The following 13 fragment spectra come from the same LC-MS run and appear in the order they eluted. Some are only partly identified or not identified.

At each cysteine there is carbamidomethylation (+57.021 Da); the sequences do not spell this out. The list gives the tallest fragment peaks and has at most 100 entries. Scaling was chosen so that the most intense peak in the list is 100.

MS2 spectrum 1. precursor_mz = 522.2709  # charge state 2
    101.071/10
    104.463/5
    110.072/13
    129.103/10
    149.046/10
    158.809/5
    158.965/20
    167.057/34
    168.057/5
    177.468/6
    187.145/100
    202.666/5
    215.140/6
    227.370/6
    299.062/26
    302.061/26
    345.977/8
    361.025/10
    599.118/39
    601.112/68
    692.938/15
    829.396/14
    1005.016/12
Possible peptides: {"TIADACHKK": "60%"}
Matched peaks: 829.396 y7, 215.140 b2, 129.103 y1-H2O, 187.145 a2, 110.072 immonium H

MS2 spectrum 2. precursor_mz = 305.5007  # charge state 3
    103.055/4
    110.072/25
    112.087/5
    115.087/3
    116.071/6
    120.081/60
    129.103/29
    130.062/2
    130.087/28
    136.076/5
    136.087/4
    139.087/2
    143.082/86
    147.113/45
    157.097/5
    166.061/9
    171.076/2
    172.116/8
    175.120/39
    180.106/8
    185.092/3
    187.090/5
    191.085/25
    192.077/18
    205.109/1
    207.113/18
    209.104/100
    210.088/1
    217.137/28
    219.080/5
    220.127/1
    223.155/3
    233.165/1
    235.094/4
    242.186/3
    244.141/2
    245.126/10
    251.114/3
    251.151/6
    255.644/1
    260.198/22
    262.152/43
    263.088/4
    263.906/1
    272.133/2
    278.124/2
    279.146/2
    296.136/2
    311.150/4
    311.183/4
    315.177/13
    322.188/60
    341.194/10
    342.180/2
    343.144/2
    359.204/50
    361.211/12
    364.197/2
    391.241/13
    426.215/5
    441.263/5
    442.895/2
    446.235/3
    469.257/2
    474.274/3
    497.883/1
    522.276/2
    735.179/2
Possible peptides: {"AHLFSPSR": "99%"}
Theoretical neutral mass: 913.4770 Da
Bond coverage: 6 of 7
Matched peaks: 175.120 y1, 262.152 y2, 359.204 y3, 180.106 y3^2+, 446.235 y4, 209.104 b2, 322.188 b3, 469.257 b4, 244.141 y2-H2O, 245.126 y2-NH3, 341.194 y3-H2O, 342.180 y3-NH3, 441.263 a4, 157.097 int SP-CO, 185.092 int SP, 223.155 int HL-CO, 251.151 int HL, 110.072 immonium H, 112.087 immonium R-NH3, 120.081 immonium F

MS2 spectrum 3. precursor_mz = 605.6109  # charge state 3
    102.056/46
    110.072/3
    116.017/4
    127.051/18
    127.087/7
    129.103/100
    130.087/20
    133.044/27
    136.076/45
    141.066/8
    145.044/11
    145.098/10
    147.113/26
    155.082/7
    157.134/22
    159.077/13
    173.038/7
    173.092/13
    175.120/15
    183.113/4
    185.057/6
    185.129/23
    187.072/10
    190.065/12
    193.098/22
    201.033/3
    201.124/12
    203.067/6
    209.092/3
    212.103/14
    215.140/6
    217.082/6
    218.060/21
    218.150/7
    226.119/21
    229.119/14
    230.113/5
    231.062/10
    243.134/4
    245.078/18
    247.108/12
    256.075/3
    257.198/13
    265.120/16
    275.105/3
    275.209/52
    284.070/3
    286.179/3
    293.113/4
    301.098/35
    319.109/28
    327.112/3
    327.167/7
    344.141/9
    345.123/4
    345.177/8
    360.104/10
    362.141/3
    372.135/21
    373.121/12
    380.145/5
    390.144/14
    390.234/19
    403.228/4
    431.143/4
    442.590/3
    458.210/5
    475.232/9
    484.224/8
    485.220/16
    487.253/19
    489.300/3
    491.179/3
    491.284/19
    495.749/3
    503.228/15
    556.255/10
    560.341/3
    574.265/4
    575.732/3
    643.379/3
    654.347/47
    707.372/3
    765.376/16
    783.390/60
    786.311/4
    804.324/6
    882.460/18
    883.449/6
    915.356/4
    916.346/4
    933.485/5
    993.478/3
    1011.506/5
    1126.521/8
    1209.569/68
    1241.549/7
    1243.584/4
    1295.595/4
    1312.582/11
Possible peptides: {"CGTALADDEVEYTDKK": "99%"}
Theoretical neutral mass: 1813.8040 Da
Bond coverage: 14 of 15
Matched peaks: 147.113 y1, 275.209 y2, 390.234 y3, 491.284 y4, 654.347 y5, 783.390 y6, 882.460 y7, 1011.506 y8, 1126.521 y9, 1241.549 y10, 1312.582 y11, 218.060 b2, 319.109 b3, 390.144 b4, 503.228 b5, 574.265 b6, 804.324 b8, 129.103 y1-H2O, 130.087 y1-NH3, 257.198 y2-H2O, 765.376 y6-H2O, 993.478 y8-H2O, 301.098 b3-H2O, 372.135 b4-H2O, 485.220 b5-H2O, 556.255 b6-H2O, 786.311 b8-H2O, 915.356 b9-H2O, 133.044 a1, 190.065 a2, 475.232 a5, 141.066 int GT-H2O, 145.098 int TA-CO, 155.082 int TA-H2O, 157.134 int AL-CO, 159.077 int GT, 173.092 int TA, 185.129 int AL, 187.072 int AD, 201.124 int EV-CO, 203.067 int DD-CO, 212.103 int GTA-H2O, 217.082 int TD, 229.119 int EV, 230.113 int GTA, 231.062 int DD, 245.078 int DE, 247.108 int YT-H2O, 265.120 int YT, 275.105 int EY-H2O, 286.179 int TAL, 293.113 int EY, 327.167 int TDK-H2O, 345.177 int TDK, 360.104 int DDE, 380.145 int YTD, 431.143 int ADDE, 102.056 immonium E, 136.076 immonium Y

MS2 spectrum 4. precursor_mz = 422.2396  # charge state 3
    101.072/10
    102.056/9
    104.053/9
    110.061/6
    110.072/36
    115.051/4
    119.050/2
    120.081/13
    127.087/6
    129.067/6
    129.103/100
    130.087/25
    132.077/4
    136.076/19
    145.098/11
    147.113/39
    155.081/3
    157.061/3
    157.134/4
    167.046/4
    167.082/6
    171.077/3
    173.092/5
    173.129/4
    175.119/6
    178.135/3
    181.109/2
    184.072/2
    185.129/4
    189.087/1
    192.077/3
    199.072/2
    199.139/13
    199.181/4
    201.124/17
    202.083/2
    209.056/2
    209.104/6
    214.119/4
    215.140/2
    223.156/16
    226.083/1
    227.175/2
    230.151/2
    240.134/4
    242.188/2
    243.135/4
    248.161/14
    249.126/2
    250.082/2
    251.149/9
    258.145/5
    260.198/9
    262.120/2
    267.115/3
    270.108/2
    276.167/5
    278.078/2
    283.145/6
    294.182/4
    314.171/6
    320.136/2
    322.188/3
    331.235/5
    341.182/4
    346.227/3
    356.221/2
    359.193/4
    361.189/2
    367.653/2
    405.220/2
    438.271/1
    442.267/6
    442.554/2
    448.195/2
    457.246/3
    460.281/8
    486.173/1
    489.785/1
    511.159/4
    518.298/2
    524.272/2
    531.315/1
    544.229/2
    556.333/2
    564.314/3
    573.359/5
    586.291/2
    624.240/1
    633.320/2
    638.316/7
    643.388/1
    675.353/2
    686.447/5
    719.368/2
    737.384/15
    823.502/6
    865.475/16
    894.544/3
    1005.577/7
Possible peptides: {"NQQAHIIEALK": "99%"}
Theoretical neutral mass: 1263.6935 Da
Bond coverage: 8 of 10
Matched peaks: 147.113 y1, 260.198 y2, 331.235 y3, 460.281 y4, 573.359 y5, 686.447 y6, 823.502 y7, 894.544 y8, 129.103 y1-H2O, 130.087 y1-NH3, 242.188 y2-H2O, 442.267 y4-H2O, 556.333 y5-NH3, 1005.577 y9-NH3, 226.083 b2-NH3, 314.171 int IEA, 322.188 int AHI, 356.221 int IIE, 101.072 immonium Q, 102.056 immonium E, 110.072 immonium H
Probably co-isolated: ATDIKVNFETK (3+, m/z 422.56): 173.092 b2, 248.161 y2, 524.272 y4, 638.316 y5, 737.384 y6, 865.475 y7

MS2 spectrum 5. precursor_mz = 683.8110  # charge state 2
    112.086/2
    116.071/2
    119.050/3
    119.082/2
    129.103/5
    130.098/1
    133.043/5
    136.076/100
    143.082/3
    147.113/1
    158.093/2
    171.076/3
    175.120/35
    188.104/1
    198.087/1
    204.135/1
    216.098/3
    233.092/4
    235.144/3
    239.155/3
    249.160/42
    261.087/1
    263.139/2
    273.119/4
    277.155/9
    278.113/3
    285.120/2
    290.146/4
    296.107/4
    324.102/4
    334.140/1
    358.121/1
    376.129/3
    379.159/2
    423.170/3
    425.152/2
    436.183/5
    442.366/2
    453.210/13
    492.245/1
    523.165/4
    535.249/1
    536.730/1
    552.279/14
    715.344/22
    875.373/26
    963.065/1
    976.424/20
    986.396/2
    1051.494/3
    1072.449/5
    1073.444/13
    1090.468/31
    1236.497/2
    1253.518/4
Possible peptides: {"LYNTCYVYDR": "99%"}
Theoretical neutral mass: 1365.6023 Da
Bond coverage: 9 of 9
Matched peaks: 175.120 y1, 290.146 y2, 453.210 y3, 552.279 y4, 715.344 y5, 875.373 y6, 976.424 y7, 1090.468 y8, 1253.518 y9, 277.155 b2, 492.245 b4, 158.093 y1-NH3, 273.119 y2-NH3, 436.183 y3-NH3, 535.249 y4-NH3, 1072.449 y8-H2O, 1073.444 y8-NH3, 536.730 y8-H2O^2+, 1236.497 y9-NH3, 249.160 a2, 188.104 int NT-CO, 198.087 int NT-H2O, 216.098 int NT, 235.144 int YV-CO, 263.139 int YV, 278.113 int YN, 296.107 int CY-CO, 324.102 int CY, 358.121 int NTC-H2O, 376.129 int NTC, 423.170 int CYV, 425.152 int TCY, 112.086 immonium R-NH3, 133.043 immonium C(cam), 136.076 immonium Y

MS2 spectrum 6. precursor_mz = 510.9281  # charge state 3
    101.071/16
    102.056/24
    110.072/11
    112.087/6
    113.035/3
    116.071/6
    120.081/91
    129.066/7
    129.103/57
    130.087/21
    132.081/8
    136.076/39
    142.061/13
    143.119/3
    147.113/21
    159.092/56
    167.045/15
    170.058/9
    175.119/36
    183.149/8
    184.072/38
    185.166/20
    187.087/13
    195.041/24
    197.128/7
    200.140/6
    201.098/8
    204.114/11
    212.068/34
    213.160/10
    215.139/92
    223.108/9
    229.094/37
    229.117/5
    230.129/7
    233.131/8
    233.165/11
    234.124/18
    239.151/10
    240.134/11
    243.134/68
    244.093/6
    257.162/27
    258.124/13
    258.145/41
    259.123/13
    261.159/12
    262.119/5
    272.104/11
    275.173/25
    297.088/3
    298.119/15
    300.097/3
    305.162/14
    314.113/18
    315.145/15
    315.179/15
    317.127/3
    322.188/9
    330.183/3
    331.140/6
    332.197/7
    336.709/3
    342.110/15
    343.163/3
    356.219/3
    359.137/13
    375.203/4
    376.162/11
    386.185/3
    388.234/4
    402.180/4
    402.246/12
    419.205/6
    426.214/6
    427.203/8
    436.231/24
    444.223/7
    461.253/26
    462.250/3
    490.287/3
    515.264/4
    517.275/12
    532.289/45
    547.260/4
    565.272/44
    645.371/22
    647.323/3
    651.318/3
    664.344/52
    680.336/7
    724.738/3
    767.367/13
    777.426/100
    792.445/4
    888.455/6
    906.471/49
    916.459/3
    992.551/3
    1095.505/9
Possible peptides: {"M[+15.9949]IKDFISYDNIR": "99%"}
Theoretical neutral mass: 1529.7548 Da
Bond coverage: 6 of 11
Matched peaks: 175.119 y1, 402.246 y3, 517.275 y4, 680.336 y5, 767.367 y6, 651.318 b5, 426.214 b7^2+, 565.272 b9^2+, 197.128 b2-CH4SO, 233.131 a2, 112.087 immonium R-NH3, 120.081 immonium F, 136.076 immonium Y
Probably co-isolated: NNFLAWQK (2+, m/z 510.77): 147.113 y1, 229.094 b2, 275.173 y2, 376.162 b3, 461.253 y3, 532.289 y4, 645.371 y5, 792.445 y6

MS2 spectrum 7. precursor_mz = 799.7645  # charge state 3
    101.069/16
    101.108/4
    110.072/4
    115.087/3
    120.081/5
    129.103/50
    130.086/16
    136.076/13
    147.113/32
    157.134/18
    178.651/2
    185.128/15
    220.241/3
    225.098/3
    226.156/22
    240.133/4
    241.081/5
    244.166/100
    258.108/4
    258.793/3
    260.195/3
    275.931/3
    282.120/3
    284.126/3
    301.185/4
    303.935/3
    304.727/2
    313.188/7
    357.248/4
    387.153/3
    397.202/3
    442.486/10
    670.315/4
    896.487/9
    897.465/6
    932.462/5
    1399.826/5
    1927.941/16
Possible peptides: {"ALQEEKM[+15.9949]DALITERPADLLPK": "90%"}
Theoretical neutral mass: 2396.2621 Da
Bond coverage: 6 of 20
Matched peaks: 147.113 y1, 244.166 y2, 357.248 y3, 185.128 b2, 313.188 b3, 1927.941 b17, 129.103 y1-H2O, 130.086 y1-NH3, 226.156 y2-H2O, 157.134 a2, 258.108 int QE, 284.126 int PAD, 387.153 int QEE, 101.069 immonium Q, 101.108 immonium K

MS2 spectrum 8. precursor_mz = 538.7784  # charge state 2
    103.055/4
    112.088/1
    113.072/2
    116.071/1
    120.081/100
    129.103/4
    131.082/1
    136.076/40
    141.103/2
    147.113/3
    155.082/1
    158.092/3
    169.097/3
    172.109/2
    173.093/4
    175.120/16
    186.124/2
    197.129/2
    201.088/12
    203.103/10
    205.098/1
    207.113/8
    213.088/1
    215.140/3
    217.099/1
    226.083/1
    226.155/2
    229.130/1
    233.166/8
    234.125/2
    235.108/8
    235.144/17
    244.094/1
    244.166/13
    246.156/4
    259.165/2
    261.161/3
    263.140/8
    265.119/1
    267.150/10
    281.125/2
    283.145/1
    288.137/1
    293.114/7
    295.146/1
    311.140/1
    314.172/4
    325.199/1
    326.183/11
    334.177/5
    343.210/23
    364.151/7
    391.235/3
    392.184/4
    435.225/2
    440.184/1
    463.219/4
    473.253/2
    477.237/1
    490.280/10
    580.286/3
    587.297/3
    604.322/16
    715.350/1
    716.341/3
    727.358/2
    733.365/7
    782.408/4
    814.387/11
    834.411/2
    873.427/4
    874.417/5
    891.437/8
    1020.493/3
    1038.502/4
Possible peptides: {"FFYEVFPK": "95%"}
Theoretical neutral mass: 1075.5379 Da
Bond coverage: 4 of 7
Matched peaks: 147.113 y1, 244.166 y2, 391.235 y3, 782.408 y6, 295.146 b2, 129.103 y1-H2O, 226.155 y2-H2O, 267.150 a2, 392.184 int YEV, 440.184 int FYE, 120.081 immonium F, 136.076 immonium Y
Probably co-isolated: VYAEIFGTENFPAR (3+, m/z 538.61): 175.120 y1, 246.156 y2, 263.140 b2, 334.177 b3, 343.210 y3, 463.219 b4, 490.280 y4, 604.322 y5, 733.365 y6, 834.411 y7, 891.437 y8, 1038.502 y9

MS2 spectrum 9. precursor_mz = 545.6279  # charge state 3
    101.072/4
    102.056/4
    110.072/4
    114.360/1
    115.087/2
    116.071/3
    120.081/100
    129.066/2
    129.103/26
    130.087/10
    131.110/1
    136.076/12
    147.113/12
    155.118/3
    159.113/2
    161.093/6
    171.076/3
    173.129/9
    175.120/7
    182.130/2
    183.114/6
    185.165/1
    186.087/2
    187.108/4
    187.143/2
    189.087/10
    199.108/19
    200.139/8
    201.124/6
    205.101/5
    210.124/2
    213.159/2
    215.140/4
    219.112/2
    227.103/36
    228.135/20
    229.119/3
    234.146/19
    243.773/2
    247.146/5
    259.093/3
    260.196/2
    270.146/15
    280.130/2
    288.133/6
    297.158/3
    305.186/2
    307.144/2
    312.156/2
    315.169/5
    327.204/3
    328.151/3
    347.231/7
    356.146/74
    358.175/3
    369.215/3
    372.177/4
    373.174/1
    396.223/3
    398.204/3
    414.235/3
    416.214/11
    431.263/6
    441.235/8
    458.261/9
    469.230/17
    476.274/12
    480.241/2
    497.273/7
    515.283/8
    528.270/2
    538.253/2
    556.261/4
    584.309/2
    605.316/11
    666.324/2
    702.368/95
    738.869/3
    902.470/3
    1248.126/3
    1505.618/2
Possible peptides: {"TSVQVFASLPEEISK": "99%"}
Theoretical neutral mass: 1633.8563 Da
Bond coverage: 9 of 14
Matched peaks: 147.113 y1, 234.146 y2, 347.231 y3, 476.274 y4, 605.316 y5, 702.368 y6, 189.087 b2, 416.214 b4, 515.283 b5, 129.103 y1-H2O, 130.087 y1-NH3, 458.261 y4-H2O, 171.076 b2-H2O, 270.146 b3-H2O, 398.204 b4-H2O, 497.273 b5-H2O, 161.093 a2, 159.113 int SV-CO, 173.129 int SL-CO, 183.114 int SL-H2O, 187.108 int SV, 199.108 int PE-CO, 200.139 int VQ-CO, 201.124 int SL, 219.112 int FA, 227.103 int PE, 228.135 int VQ, 247.146 int VF, 259.093 int EE, 297.158 int SVQ-H2O, 315.169 int SVQ, 327.204 int VQV, 356.146 int PEE, 369.215 int ASLP, 372.177 int EEI, 414.235 int SVQV, 469.230 int LPEE, 556.261 int PEEIS, 101.072 immonium Q, 102.056 immonium E, 120.081 immonium F

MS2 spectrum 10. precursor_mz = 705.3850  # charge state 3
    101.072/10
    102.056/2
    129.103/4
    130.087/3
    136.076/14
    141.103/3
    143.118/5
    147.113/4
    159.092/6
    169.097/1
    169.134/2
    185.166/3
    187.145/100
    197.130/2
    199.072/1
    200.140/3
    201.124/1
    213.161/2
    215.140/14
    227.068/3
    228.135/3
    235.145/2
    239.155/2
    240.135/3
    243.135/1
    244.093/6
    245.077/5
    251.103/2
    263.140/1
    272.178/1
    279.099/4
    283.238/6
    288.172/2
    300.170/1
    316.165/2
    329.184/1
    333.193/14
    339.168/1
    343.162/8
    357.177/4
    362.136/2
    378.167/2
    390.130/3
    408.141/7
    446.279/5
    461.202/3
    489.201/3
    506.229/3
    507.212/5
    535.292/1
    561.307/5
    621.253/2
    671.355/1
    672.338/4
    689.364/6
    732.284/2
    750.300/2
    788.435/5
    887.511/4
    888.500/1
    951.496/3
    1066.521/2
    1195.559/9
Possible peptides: {"IVASPTAGSCGILPAALGSMIK": "60%"}
Matched peaks: 147.113 y1, 535.292 y5, 887.511 y9, 951.496 y20^2+, 213.161 b2, 129.103 y1-H2O, 130.087 y1-NH3, 185.166 a2
Probably co-isolated: TIEDYVQDIWK (2+, m/z 705.35): 215.140 b2, 333.193 y2, 446.279 y3, 561.307 y4, 689.364 y5, 788.435 y6, 1066.521 y8, 1195.559 y9

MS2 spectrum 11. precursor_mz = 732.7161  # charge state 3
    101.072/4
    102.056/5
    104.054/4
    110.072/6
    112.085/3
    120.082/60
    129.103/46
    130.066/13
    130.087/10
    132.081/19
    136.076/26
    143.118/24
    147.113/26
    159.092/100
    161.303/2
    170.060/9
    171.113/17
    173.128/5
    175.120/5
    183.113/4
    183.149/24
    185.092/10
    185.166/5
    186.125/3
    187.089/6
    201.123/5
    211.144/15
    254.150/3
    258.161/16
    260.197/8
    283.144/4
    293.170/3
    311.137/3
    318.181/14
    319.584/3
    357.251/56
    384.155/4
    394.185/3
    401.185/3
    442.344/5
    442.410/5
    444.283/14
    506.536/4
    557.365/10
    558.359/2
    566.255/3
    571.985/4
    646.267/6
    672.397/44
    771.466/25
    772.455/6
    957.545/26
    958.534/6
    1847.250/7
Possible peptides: {"GLFYKEEDGSIWVDLSPIK": "99%"}
Theoretical neutral mass: 2195.1150 Da
Bond coverage: 10 of 18
Matched peaks: 147.113 y1, 260.197 y2, 357.251 y3, 444.283 y4, 557.365 y5, 672.397 y6, 771.466 y7, 957.545 y8, 171.113 b2, 318.181 b3, 129.103 y1-H2O, 130.087 y1-NH3, 143.118 a2, 173.128 int SI-CO, 183.113 int SI-H2O, 183.149 int PI-CO, 185.092 int SP, 201.123 int SI, 211.144 int PI, 283.144 int FY-CO, 311.137 int FY, 401.185 int WVD, 102.056 immonium E, 120.082 immonium F, 136.076 immonium Y, 159.092 immonium W

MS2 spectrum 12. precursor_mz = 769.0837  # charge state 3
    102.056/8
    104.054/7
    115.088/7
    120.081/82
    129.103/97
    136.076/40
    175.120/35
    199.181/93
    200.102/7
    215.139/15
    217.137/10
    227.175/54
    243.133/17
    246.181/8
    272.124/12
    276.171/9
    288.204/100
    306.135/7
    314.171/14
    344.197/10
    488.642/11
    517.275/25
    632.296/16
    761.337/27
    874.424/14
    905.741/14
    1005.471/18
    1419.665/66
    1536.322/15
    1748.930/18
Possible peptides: {"LIIEAAFKPVFAMIEDNDIR": "90%"}
Theoretical neutral mass: 2304.2188 Da
Bond coverage: 8 of 19
Matched peaks: 175.120 y1, 288.204 y2, 517.275 y4, 632.296 y5, 761.337 y6, 874.424 y7, 1005.471 y8, 227.175 b2, 199.181 a2, 215.139 int IE-CO, 243.133 int IE, 272.124 int EAA, 276.171 int FK, 314.171 int IEA, 344.197 int PVF, 102.056 immonium E, 104.054 immonium M, 120.081 immonium F

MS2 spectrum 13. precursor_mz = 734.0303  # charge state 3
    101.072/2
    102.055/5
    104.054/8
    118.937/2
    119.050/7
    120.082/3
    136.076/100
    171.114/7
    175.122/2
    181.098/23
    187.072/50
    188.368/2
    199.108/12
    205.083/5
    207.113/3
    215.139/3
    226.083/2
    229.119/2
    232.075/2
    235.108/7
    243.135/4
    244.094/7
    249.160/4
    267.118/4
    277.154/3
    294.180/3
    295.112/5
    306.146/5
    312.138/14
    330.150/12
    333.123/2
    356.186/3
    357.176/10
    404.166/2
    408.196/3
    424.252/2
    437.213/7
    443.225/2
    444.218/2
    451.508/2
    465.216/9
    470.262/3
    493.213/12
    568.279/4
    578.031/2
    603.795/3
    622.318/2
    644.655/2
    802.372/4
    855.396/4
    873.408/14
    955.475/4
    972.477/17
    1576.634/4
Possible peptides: {"QDLITCAAVYAALPTMYIEG": "90%"}
Theoretical neutral mass: 2199.0592 Da
Bond coverage: 7 of 19
Matched peaks: 205.083 y2, 244.094 b2, 357.176 b3, 470.262 b4, 802.372 b7, 873.408 b8, 972.477 b9, 187.072 y2-H2O, 226.083 b2-H2O, 855.396 b8-H2O, 101.072 a1, 171.114 int AV, 181.098 int PT-H2O, 199.108 int PT, 207.113 int YA-CO, 215.139 int IT, 229.119 int DL, 232.075 int CA, 235.108 int YA, 243.135 int IE, 249.160 int YI-CO, 267.118 int MY-CO, 277.154 int YI, 295.112 int MY, 306.146 int YAA, 312.138 int PTM-H2O, 330.150 int PTM, 333.123 int TCA, 408.196 int MYI, 493.213 int PTMY, 102.055 immonium E, 104.054 immonium M, 136.076 immonium Y

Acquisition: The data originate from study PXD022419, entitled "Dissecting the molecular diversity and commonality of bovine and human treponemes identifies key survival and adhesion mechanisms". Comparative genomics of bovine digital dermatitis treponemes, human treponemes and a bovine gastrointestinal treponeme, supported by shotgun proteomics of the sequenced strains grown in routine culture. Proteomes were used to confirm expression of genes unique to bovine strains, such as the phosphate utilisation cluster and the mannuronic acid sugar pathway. Digestion enzyme: trypsin. Acquisition instrument: Q Exactive.